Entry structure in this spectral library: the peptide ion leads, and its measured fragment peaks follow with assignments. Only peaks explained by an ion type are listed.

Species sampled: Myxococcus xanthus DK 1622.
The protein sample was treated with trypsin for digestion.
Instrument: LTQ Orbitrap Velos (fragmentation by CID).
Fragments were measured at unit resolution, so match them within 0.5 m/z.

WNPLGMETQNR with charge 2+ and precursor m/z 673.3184
284.1; 1996 (b2-NH3+)
301.1; 2238 (b2+)
518.2; 1699 (y4+)
523.3; 8911 (y9++)
551.2; 966 (b5-NH3+)
647.4; 2944 (y5+)
664.3; 3877 (p-H2O++)
699.3; 847 (b6+)
778.4; 1908 (y6+)
779.5; 912 (y6+ M+1)
835.4; 3696 (y7+)
836.4; 1063 (y7+ M+1)
948.6; 859 (y8+)
1045.6; 10000 (y9+)
1046.5; 3167 (y9+ M+1)
Chance of being right: 99%